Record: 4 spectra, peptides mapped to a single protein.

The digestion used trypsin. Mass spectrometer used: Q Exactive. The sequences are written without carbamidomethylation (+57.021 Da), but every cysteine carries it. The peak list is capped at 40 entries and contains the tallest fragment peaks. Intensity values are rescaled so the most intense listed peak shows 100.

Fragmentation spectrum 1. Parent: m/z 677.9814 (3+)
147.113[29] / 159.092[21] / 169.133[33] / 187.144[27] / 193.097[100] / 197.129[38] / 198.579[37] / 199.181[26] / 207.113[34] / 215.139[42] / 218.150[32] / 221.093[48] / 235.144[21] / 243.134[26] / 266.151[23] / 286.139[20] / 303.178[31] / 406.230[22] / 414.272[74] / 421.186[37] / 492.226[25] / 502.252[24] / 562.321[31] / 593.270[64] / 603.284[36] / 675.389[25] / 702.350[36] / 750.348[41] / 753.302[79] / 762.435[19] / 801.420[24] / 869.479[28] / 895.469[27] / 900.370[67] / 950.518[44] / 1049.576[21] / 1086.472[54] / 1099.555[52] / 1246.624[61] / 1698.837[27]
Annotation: 147.113: y1 +K, 421.186: y3 +CN, 492.226: y4 +A, 593.270: y5 +T, 753.302: y6 +C, 900.370: y7 +F, 1086.472: y9 +SV, 215.139: b2 +IT, 750.348: b6, 197.129: b2-H2O, 187.144: a2, 159.092: W immonium
Candidates, best first:
  ITGEYWPVSVFCTACNK [near certain]

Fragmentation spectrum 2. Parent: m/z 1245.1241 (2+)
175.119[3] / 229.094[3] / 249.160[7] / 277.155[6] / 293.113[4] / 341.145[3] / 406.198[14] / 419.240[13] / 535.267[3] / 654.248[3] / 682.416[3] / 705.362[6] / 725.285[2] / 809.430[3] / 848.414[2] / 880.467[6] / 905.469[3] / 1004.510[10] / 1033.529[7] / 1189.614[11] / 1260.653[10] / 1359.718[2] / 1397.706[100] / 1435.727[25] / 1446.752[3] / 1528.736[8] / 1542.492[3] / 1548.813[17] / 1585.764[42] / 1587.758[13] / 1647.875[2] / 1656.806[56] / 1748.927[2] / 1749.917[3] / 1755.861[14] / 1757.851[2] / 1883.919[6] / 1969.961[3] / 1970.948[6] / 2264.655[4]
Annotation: 175.119: y1 +R, 419.240: y3 +PF, 809.430: y6 +YQV, 880.467: y7 +A, 1397.706: y11, 1528.736: y12 +M, 1585.764: y13 +G, 1656.806: y14 +A, 1755.861: y15 +V, 1883.919: y16 +Q, 1970.948: y17 +S, 277.155: b2 +IY, 406.198: b3 +E, 1033.529: y18-H2O 2+, 249.160: a2, 293.113: internal YE
Candidates, best first:
  IYELSQVAGMPFCIAYQVPFR [near certain]
Apparently also in the isolation window: NNNAQEATVIGGGFIGLEMAENLK (2+, m/z 1245.63): 229.094: b2, 705.362: y6, 1004.510: y9, 1435.727: y14, 1548.813: y15, 1647.875: y16, 1748.927: y17

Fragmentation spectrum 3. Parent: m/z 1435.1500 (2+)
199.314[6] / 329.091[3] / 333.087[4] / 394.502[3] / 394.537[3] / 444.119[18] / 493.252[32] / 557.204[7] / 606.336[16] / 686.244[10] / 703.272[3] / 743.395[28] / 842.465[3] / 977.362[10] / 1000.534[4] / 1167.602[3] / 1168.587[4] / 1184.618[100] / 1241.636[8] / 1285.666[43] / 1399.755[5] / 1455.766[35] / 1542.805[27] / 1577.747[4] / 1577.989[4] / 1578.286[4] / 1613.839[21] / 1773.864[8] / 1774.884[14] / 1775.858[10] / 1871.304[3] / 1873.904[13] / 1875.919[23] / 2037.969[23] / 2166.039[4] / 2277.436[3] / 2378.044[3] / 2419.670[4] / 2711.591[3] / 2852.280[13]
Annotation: 493.252: y4, 606.336: y5 +I, 743.395: y6 +H, 842.465: y7 +V, 1000.534: y9 +GT, 1184.618: y11 +PS, 1285.666: y12 +T, 1455.766: y14 +GI, 1542.805: y15 +S, 1613.839: y16 +A, 1773.864: y17 +C, 2037.969: y19 +YT, 2166.039: y20 +Q, 329.091: b3-H2O, 444.119: b4-H2O, 557.204: b5-H2O, 686.244: b6-H2O, 977.362: b8-H2O, 333.087: internal CGD
Candidates, best first:
  ECGDLEQYTCASGITPSGTVHIGNFR [near certain]

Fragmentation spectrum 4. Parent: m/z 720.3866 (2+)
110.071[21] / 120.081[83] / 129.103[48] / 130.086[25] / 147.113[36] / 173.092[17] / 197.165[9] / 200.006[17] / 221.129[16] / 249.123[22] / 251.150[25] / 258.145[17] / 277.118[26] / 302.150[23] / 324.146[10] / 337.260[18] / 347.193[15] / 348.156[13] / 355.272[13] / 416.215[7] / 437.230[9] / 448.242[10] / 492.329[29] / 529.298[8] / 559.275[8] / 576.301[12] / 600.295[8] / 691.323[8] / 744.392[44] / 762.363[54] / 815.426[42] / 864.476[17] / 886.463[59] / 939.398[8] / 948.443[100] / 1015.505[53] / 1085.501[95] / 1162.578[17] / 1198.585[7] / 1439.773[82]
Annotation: 147.113: y1 +K, 347.193: y3 +AE, 448.242: y4 +T, 576.301: y5 +Q, 691.323: y6 +D, 762.363: y7 +A, 948.443: y8 +W, 1085.501: y9 +H, 1198.585: y10 +L, 355.272: b3 +KLL, 492.329: b4 +H, 864.476: b7 +WAD, 129.103: y1-H2O, 130.086: y1-NH3, 258.145: y2-H2O, 559.275: y5-NH3, 337.260: b3-H2O, 1439.773: precursor, 173.092: internal TA, 251.150: internal LH, 324.146: internal HW, 437.230: internal LHW, 110.071: H immonium
Candidates, best first:
  KLLHWADQTAEK [near certain]

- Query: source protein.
  Lysine--tRNA ligase (lysS, A0AAE6IV12, Treponema phagedenis).

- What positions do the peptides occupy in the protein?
  KLLHWADQTAEK (6-17), ECGDLEQYTCASGITPSGTVHIGNFR (21-46), ITGEYWPVSVFCTACNK (172-188), IYELSQVAGMPFCIAYQVPFR (363-383).

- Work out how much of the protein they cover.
  14%, that is 76 of 528 residues.